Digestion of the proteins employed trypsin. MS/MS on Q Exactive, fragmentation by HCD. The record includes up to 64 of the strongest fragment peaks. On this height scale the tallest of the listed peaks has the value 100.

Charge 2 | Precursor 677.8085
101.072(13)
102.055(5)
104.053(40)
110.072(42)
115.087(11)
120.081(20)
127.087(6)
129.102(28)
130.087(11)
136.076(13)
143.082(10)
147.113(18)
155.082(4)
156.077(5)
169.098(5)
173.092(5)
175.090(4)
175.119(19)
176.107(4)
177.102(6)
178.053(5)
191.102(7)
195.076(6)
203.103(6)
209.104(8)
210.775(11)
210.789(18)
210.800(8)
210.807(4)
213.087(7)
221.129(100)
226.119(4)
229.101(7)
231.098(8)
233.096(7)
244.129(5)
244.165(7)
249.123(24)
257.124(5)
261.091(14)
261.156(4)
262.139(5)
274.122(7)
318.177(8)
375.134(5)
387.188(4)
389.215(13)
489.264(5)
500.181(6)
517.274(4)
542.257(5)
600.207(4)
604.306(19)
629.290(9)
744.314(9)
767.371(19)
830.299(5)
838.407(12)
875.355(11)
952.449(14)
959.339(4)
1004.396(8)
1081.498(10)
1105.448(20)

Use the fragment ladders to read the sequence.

The precursor at m/z 677.8085, charge 2+, has a neutral mass of 1353.602 Da.

y series (read from the C-terminus; start 19.018, water plus a proton):
y1 147.113: +128.095 = K
y2 261.156: +114.043 = N
y3 318.177: +57.021 = G
y4 389.215: +71.038 = A
y5 517.274: +128.059 = Q
y6 604.306: +87.032 = S
y7 767.371: +163.065 = Y
y8 838.407: +71.036 = A
y9 952.449: +114.042 = N
y10 1081.498: +129.049 = E
Last y -> MH+ (whole peptide): 273.11 = maybe C(+57.02) + L/I, or S + W; order not shown

The b series goes from the N-terminus, and its starting value is a proton (1.007):
b2 143.082: +142.075 = maybe A + A
b3 274.122: +131.040 = M

Reading, N- to C-terminus: <gap 142.075>MENAYSQAGNK (unresolved stretches are given as masses).

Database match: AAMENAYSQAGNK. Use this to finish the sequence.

Gap 142.075 -> AA (142.074)
The peptide's calculated mass is 1353.598 Da.

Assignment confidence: secure
Peak assignments: 101.072 imm(Q), 102.055 imm(E), 104.053 imm(M), 115.087 a2, 129.102 y1-H2O, 130.087 y1-NH3, 136.076 imm(Y), 143.082 b2, 147.113 y1, 244.129 y2-NH3, 257.124 int(QAG), 261.156 y2, 274.122 b3, 318.177 y3, 375.134 int(MEN), 389.215 y4, 500.181 b5-NH3, 517.274 y5, 604.306 y6, 767.371 y7, 838.407 y8, 952.449 y9, 1081.498 y10